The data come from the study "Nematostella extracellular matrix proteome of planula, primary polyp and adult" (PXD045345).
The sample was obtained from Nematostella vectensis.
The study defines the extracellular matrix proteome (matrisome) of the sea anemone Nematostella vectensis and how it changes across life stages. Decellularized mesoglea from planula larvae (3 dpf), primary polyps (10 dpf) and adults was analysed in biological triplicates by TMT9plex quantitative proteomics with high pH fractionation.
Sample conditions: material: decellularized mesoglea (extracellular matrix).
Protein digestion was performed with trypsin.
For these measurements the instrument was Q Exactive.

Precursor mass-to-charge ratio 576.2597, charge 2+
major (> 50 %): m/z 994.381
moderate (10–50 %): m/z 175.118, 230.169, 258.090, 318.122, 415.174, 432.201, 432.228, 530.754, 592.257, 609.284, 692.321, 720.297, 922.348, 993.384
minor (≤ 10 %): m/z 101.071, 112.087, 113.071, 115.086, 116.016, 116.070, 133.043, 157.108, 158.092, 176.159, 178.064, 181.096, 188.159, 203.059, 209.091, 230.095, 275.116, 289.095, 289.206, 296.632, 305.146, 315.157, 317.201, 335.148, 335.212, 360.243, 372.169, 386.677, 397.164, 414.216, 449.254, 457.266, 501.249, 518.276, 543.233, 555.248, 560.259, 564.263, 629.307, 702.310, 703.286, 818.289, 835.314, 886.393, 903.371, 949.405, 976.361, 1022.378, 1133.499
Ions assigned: y1 (175.118); y2 (335.148); y3 (432.201); y4 (560.259); y6 (835.314); b1 (317.201); b2 (432.228); b3 (592.257); y1-H2O (157.108); y1-NH3 (158.092); y2-NH3 (318.122); y3-NH3 (415.174); y4-NH3 (543.233); y6-NH3 (818.289); b2-H2O (414.216); b4-H2O (702.310); b4-NH3 (703.286); a1 (289.206); a3 (564.263); int PC(cam)-CO (230.095); int PC(cam) (258.090); int C(cam)Q (289.095); Imm-Q (101.071); Imm-R-NH3 (112.087); Imm-C(cam) (133.043); whole tag (230.169)
Proposed peptide: (tmt)-SDC(cam)QPC(cam)R (very high)
Elemental formula: C41[13C]4H75N14[15N]O16S2; Monoisotopic mass: 1150.5062 Da; Matched intensity: 44%; Bond coverage: 6 of 6; Taxon: Nematostella vectensis; Observed mass: 1150.505 Da; Residues whose order the peaks leave open: none